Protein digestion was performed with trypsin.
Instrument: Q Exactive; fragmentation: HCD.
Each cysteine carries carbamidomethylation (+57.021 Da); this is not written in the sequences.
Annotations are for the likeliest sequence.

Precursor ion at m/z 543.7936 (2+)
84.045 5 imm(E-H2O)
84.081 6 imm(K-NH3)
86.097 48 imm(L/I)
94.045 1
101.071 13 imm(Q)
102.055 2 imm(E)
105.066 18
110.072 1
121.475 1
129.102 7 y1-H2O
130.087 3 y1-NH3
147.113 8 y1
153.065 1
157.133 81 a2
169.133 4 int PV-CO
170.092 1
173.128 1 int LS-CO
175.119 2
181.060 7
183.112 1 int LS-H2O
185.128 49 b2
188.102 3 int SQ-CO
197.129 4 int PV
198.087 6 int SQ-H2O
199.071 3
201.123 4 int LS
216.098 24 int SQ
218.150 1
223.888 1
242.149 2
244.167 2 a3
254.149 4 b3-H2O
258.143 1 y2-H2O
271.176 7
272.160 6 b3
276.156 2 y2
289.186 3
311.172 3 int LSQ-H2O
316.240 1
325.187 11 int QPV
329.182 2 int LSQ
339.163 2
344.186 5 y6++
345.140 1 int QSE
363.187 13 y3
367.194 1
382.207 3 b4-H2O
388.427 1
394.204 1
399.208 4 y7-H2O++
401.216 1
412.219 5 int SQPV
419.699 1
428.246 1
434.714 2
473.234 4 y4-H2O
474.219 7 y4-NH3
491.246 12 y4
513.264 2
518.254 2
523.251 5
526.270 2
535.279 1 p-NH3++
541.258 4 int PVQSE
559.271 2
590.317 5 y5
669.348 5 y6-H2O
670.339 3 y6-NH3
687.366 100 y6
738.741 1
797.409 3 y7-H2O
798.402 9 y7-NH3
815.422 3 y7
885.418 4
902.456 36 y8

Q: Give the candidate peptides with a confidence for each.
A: ALSQPVQSEK
Estimated probability: 0.99

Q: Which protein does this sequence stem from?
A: Chaperonin GroEL (groL, E6MF26, Pseudoramibacter alactolyticus), residues 132 to 141.

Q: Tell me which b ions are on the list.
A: b2 and b3.